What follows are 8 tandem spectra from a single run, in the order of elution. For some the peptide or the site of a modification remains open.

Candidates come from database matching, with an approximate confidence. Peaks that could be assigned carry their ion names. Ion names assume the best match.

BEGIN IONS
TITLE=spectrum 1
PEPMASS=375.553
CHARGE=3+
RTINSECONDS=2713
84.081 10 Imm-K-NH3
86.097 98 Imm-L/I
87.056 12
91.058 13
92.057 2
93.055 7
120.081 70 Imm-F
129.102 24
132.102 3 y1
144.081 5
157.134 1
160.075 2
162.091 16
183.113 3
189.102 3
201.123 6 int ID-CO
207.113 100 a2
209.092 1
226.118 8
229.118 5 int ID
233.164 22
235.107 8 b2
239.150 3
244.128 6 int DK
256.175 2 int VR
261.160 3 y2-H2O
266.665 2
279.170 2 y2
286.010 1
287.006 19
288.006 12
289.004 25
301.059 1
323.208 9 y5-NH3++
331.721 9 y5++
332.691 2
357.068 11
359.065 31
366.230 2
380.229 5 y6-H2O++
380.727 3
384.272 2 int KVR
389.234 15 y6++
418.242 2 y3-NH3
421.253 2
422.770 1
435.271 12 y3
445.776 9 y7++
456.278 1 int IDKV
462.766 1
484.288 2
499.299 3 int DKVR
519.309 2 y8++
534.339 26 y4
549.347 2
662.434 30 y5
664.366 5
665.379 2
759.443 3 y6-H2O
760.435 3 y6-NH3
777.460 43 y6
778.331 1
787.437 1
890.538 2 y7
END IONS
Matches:
#1 SFIDKVRFL 99%
Bond coverage: 8 of 8

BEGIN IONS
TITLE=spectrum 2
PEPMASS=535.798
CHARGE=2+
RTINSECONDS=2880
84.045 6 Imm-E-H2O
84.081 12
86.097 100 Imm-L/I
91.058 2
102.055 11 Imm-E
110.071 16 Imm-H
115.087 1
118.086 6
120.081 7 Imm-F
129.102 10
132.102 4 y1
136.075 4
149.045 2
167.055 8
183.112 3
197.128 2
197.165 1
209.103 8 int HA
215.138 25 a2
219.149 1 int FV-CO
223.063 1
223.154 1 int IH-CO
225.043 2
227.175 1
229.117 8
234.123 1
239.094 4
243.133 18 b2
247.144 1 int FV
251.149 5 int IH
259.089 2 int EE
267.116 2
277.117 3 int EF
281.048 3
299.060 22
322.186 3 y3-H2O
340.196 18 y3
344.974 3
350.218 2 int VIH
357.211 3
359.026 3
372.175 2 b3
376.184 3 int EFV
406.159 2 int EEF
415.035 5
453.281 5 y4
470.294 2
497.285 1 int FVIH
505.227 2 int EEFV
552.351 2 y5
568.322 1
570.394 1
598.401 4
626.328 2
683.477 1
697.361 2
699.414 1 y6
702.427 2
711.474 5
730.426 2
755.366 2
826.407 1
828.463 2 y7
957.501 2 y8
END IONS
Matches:
#1 IEEFVIHAL 99%
Bond coverage: 7 of 8

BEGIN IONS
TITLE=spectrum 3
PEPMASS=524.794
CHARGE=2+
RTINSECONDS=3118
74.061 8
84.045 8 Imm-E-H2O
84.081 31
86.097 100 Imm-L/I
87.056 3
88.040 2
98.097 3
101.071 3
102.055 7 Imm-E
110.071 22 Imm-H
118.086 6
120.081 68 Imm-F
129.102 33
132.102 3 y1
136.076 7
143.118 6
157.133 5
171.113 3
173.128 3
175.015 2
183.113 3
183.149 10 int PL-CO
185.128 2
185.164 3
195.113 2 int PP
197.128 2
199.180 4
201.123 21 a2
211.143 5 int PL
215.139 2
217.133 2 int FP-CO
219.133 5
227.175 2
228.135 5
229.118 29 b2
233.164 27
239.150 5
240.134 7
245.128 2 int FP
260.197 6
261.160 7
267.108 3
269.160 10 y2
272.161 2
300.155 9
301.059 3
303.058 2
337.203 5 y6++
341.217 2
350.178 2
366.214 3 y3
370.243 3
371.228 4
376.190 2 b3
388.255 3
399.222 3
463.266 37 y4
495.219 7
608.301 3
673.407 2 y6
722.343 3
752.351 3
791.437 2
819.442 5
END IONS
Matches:
#1 VEFPLPPHL 98%
Bond coverage: 6 of 8

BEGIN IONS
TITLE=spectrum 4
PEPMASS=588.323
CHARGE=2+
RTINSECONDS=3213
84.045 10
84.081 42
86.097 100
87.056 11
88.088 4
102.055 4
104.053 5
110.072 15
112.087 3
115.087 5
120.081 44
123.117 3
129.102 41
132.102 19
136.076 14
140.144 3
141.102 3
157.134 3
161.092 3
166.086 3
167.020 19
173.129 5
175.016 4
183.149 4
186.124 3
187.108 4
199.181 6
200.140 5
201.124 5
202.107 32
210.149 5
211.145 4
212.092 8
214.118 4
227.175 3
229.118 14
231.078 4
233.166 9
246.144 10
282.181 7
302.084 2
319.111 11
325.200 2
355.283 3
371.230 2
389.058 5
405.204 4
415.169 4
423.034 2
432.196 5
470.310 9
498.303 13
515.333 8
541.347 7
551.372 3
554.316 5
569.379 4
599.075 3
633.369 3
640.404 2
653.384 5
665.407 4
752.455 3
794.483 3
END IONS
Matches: no reliable match

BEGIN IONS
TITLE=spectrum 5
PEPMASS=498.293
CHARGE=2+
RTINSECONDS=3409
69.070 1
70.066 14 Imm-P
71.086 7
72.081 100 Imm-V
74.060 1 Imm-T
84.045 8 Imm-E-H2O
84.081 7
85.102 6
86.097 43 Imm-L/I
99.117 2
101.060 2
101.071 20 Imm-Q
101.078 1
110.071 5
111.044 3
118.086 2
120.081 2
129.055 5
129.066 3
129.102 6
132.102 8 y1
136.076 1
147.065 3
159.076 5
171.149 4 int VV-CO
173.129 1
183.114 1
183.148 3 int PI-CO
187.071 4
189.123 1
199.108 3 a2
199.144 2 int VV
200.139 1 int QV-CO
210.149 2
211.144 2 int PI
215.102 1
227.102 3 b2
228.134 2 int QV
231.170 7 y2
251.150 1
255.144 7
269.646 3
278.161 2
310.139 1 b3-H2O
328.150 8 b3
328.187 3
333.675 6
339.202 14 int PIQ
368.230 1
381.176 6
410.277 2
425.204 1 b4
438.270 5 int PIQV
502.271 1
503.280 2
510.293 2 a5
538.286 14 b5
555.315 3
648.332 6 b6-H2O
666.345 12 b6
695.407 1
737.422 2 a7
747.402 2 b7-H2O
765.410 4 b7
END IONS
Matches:
#1 PETPIQVVL 99%
Bond coverage: 7 of 8

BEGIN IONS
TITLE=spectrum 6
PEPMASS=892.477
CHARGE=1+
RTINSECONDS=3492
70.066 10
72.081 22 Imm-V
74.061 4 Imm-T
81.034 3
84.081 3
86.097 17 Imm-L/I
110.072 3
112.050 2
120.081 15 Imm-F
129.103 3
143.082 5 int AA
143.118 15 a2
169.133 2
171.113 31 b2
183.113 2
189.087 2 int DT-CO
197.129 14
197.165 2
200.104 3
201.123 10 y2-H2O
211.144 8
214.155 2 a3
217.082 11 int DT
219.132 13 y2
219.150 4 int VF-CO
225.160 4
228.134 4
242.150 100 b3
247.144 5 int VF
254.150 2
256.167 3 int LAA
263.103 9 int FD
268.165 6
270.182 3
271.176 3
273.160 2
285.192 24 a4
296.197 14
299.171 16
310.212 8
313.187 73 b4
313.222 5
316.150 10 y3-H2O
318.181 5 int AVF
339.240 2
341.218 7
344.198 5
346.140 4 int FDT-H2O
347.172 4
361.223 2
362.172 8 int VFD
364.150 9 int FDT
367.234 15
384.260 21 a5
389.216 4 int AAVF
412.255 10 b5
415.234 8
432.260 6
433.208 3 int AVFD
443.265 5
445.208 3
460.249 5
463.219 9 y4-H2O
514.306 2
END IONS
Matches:
#1 GLAAVFDTV 95%
Bond coverage: 5 of 8

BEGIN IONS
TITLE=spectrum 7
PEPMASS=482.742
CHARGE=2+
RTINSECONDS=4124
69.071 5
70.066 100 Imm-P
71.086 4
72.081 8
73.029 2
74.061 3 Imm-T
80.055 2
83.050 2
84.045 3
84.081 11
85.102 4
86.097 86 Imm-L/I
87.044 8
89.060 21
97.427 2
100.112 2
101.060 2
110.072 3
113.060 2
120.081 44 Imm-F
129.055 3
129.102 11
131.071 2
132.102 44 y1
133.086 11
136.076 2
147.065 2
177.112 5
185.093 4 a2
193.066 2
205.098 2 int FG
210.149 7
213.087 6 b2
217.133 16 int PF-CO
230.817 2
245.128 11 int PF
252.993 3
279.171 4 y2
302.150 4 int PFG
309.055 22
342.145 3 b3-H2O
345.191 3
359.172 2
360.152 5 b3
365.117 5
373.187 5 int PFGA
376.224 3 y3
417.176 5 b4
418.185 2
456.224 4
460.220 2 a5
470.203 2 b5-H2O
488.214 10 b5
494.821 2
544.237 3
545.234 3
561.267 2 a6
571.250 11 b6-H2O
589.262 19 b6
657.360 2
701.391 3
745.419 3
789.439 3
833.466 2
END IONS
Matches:
#1 DPFGATPFI 99%
Bond coverage: 7 of 8

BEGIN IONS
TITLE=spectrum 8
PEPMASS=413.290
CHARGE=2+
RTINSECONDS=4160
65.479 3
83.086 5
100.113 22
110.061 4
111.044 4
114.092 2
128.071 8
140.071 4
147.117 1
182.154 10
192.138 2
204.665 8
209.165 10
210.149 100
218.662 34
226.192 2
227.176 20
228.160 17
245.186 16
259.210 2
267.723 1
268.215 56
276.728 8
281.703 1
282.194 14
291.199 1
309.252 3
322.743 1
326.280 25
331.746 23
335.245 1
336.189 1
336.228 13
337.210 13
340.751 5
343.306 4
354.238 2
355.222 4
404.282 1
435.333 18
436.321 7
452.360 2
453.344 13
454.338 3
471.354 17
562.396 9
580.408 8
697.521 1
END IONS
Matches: no confident match

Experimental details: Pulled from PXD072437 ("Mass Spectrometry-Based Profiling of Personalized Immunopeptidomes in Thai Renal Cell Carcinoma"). Sampled organism(s): Homo sapiens. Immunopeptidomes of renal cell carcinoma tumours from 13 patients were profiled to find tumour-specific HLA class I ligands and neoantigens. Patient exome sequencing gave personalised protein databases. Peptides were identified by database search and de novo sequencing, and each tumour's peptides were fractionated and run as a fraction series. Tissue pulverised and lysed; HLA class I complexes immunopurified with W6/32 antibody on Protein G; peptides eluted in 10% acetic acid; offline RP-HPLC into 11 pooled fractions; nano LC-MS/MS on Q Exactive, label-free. Sample details: material: kidney tumour tissue; clinical group: renal cell carcinoma; extract: HLA class I immunopeptides (W6/32 immunoprecipitation); fraction: 7. The peptides went into the measurement without being digested by a protease. Measurements were performed with Q Exactive HF as the instrument.